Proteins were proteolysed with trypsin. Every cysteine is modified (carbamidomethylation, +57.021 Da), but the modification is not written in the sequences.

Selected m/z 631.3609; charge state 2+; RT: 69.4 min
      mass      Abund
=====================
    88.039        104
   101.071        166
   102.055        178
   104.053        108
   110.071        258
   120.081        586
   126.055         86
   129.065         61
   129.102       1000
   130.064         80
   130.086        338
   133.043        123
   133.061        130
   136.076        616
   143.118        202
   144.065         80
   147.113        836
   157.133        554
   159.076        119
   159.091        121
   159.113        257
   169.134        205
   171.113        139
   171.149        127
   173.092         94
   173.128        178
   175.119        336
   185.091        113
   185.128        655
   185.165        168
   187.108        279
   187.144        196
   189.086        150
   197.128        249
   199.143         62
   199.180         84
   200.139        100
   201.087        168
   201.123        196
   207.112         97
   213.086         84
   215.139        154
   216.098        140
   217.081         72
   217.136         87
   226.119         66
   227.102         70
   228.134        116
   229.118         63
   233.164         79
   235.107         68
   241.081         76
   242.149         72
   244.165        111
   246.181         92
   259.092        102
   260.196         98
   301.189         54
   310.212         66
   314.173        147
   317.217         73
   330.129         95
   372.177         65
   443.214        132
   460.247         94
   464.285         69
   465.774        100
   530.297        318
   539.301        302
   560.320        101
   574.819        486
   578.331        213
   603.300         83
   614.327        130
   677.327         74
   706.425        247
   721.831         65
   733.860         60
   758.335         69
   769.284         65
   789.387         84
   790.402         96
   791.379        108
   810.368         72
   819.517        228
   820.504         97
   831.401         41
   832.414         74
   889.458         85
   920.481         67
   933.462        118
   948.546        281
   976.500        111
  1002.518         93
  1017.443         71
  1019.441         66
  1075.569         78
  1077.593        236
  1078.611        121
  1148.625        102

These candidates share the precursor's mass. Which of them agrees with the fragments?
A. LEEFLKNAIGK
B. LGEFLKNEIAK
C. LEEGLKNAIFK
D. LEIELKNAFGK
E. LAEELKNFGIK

It's E: LAEELKNFGIK. Matched b and y ions stand at 5 for A, 4 for B, 4 for C, 3 for D and 16 for E.

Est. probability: 99%
Assignments: {"102.055": "imm E", "120.081": "imm F", "129.102": "y1-H2O", "130.086": "y1-NH3", "147.113": "y1", "157.133": "a2", "185.128": "b2", "260.196": "y2", "314.173": "b3", "317.217": "y3", "330.129": "internal AEE", "372.177": "internal EEL", "443.214": "b4", "464.285": "y4", "465.774": "y8-H2O++", "530.297": "y9-H2O++", "539.301": "y9++", "574.819": "y10++", "578.331": "y5", "706.425": "y6", "819.517": "y7", "948.546": "y8", "1002.518": "b9", "1077.593": "y9", "1148.625": "y10"}